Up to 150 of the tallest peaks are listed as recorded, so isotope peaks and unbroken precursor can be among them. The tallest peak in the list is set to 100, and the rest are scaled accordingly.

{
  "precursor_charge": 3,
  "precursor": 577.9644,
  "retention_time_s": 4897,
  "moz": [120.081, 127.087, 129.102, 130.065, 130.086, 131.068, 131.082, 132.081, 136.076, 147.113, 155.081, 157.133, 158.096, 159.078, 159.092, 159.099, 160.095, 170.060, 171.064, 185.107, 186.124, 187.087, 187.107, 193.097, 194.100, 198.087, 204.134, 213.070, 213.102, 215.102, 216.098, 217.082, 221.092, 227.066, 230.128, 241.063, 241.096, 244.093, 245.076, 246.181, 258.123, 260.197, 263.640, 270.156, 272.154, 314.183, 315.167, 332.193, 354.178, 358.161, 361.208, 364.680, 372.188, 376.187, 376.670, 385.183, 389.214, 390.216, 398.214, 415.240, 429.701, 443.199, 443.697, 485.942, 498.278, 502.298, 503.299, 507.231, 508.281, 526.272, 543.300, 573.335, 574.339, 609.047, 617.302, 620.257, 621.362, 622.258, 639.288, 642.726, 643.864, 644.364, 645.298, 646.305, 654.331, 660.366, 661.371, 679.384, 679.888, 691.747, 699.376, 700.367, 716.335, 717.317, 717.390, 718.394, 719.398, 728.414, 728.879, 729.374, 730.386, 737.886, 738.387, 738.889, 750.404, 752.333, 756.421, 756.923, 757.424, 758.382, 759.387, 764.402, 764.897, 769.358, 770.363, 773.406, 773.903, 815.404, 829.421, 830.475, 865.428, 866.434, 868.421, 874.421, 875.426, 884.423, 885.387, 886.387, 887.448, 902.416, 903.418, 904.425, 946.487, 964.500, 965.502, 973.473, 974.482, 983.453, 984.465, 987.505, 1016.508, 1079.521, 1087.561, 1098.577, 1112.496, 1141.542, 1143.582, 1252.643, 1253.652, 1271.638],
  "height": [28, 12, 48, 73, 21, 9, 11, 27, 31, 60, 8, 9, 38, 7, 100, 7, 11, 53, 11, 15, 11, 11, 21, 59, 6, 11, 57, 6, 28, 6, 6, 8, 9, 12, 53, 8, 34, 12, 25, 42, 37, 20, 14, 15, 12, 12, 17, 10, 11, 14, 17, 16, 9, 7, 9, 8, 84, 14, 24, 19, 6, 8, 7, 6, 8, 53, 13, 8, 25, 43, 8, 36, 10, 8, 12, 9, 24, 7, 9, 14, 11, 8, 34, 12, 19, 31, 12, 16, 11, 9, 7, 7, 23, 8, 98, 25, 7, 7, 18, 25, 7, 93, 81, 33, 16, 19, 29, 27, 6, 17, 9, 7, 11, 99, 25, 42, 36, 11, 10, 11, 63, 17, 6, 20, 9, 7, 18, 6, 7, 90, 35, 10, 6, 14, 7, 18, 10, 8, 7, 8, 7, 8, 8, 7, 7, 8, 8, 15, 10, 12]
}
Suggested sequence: WAPRDFELGSALGQGK 0.99
Modifications: none
Calculated mass: 1730.8740 Da
Error: -1.5 ppm
Bond coverage: 11 of 15
Protein: Aurora kinase (LOC113499204, A0A7E5W4E2)
Position in protein: 26-41
Residues the ladder does not order: P3-E7
Explained peaks: 120.081 is Imm-F | 129.102 is y(1)-H2O | 130.086 is y(1)-NH3 | 131.082 is internal SA-CO | 147.113 is y(1) | 159.078 is internal SA | 159.092 is Imm-W | 160.095 is Imm-W M+1 | 186.124 is y(2)-H2O | 187.107 is y(2)-NH3 | 198.087 is internal GSA-H2O | 204.134 is y(2) | 216.098 is internal GSA | 230.128 is a(2) | 258.123 is b(2) | 314.183 is y(3)-H2O | 315.167 is y(3)-NH3 | 332.193 is y(3) | 372.188 is y(4)-NH3 | 389.214 is y(4) | 390.216 is y(4) M+1 | 443.199 is b(7)-NH3^2 | 443.697 is b(7)-NH3^2 M+1 | 502.298 is y(5) | 503.299 is y(5) M+1 | 573.335 is y(6) | 574.339 is y(6) M+1 | 645.298 is internal PRDFE | 646.305 is internal PRDFE M+1 | 660.366 is y(7) | 661.371 is y(7) M+1 | 699.376 is y(8)-H2O | 700.367 is y(8)-NH3 | 717.390 is y(8) | 718.394 is y(8) M+1 | 719.398 is y(8) M+2 | 728.879 is y(14)-H2O^2 | 729.374 is y(14)-NH3^2 | 737.886 is y(14)^2 | 738.387 is y(14)^2 M+1 | 738.889 is y(14)^2 M+2 | 758.382 is internal PRDFEL | 759.387 is internal PRDFEL M+1 | 764.402 is y(15)-H2O^2 | 764.897 is y(15)-NH3^2 | 773.406 is y(15)^2 | 773.903 is y(15)^2 M+1 | 830.475 is y(9) | 874.421 is a(7) | 875.426 is a(7) M+1 | 885.387 is b(7)-NH3 | 886.387 is b(7)-NH3 M+1 | 902.416 is b(7) | 903.418 is b(7) M+1 | 904.425 is b(7) M+2 | 1141.542 is b(10)-H2O

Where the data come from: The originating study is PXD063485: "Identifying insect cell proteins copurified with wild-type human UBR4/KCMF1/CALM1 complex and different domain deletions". The sample originates from Trichoplusia ni. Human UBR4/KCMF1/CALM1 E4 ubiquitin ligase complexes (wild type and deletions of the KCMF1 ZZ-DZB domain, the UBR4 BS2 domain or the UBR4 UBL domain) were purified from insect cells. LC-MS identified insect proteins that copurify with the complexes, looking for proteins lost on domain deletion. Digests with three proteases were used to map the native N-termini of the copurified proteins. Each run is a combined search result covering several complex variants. Recorded for this sample: strain: High Five cells; material: purified recombinant human UBR4/KCMF1/CALM1 complex with copurified insect proteins; extract: HisTrap affinity and size-exclusion purification. The protein sample was treated with trypsin for digestion. Instrument: Orbitrap Exploris 480; fragmentation: HCD.